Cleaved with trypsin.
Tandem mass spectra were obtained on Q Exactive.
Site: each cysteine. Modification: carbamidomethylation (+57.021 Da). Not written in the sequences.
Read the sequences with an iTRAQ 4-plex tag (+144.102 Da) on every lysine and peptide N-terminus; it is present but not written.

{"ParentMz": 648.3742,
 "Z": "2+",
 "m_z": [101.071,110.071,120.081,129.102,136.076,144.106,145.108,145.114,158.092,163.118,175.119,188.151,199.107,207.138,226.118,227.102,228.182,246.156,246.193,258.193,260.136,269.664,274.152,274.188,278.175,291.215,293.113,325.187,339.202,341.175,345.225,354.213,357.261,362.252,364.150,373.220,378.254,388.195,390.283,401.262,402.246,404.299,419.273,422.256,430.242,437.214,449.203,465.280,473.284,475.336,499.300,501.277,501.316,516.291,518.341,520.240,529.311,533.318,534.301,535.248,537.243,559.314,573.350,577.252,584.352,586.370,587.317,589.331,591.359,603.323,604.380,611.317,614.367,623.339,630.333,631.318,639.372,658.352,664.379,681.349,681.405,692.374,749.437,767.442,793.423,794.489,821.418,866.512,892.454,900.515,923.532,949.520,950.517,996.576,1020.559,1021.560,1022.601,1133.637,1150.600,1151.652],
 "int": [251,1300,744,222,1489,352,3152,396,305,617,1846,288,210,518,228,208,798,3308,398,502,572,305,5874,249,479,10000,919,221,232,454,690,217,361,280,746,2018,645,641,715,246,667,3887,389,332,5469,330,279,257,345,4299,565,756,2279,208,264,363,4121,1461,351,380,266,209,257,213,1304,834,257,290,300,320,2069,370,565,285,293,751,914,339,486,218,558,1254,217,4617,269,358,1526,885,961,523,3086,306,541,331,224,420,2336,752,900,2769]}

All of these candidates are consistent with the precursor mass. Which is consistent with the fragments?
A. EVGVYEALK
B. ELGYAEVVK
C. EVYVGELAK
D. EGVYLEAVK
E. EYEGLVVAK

The answer is EVGVYEALK, option A.

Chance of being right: 99%
Labelled peaks: {"y_1": 291.215, "y_2": 404.299, "y_3": 475.336, "y_4": 604.380, "y_5": 767.442, "y_6": 866.512, "y_7": 923.532, "y_8": 1022.601, "b_1": 274.152, "b_2": 373.220, "b_3": 430.242, "b_4": 529.311, "b_5": 692.374, "b_6": 821.418, "b_7": 892.454, "y_1-NH3": 274.188, "y_4-H2O": 586.370, "y_5-H2O": 749.437, "a_1": 246.156, "a_2": 345.225, "a_3": 402.246, "a_4": 501.316, "a_5": 664.379, "a_6": 793.423, "precursor-H2O^2": 639.372, "int(YE)": 293.113, "int(YEA)": 364.150, "int(GVYE)": 449.203, "immonium Y": 136.076, "tag ion": 145.108}